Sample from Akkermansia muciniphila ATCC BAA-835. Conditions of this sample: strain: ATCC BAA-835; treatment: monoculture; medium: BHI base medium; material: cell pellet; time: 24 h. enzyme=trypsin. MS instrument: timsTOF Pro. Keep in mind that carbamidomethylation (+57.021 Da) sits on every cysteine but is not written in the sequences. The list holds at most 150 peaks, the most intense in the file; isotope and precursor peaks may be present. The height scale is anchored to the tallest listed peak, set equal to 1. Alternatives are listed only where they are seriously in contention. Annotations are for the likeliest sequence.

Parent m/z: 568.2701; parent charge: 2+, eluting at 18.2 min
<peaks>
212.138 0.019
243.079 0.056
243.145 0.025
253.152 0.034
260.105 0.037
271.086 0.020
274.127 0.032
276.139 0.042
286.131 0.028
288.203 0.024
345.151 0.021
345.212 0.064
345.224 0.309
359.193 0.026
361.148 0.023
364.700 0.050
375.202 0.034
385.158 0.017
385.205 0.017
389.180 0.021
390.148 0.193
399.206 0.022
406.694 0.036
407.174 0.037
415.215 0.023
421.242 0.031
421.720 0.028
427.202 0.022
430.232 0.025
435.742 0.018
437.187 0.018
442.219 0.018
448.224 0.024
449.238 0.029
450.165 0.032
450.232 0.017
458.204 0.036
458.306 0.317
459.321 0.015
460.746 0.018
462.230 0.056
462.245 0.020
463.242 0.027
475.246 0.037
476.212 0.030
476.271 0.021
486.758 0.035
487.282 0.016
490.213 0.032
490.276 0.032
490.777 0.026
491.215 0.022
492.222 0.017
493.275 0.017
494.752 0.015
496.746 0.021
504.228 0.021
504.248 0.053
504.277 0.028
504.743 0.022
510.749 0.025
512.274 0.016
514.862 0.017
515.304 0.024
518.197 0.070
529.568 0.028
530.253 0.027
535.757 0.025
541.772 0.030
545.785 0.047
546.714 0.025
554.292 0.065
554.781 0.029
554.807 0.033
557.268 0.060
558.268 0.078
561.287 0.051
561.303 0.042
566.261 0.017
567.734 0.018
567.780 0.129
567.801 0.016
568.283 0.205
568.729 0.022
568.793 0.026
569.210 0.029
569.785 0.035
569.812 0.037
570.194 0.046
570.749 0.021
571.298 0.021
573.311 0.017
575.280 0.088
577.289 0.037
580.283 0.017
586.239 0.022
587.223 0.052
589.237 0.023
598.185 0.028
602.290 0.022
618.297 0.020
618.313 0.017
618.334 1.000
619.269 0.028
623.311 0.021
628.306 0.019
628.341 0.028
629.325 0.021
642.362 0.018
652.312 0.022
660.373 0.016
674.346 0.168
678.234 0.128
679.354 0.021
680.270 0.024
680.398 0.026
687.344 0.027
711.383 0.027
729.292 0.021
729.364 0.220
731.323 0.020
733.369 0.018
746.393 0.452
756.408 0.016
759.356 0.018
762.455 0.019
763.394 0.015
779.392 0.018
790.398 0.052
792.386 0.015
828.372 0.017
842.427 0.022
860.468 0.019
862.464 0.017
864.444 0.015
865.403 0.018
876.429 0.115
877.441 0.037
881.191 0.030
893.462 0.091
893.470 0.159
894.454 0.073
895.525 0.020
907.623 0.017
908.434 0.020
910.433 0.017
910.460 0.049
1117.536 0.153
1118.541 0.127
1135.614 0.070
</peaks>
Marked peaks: 288.203: y2, 345.224: y3, 458.306: y4, 618.334: y5, 746.393: y6, 893.470: y7, 243.079: b2, 390.148: b3, 518.197: b4, 678.234: b5, 729.364: y6-NH3, 876.429: y7-NH3, 504.248: y8-NH3^2+, 490.213: a4, 407.174: int MFQ, 491.215: a4 isotope
Sequence: (pyro)-QMFQCLGLR
Confidence: 99%
Next best: -
Matched intensity: 42%
Bond coverage: 6 of 8
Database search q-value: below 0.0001
Protein: Pseudouridine synthase (Amuc_0242, B2UMD6)
Order not fixed by the main ion series: Q1-M2, L8-R9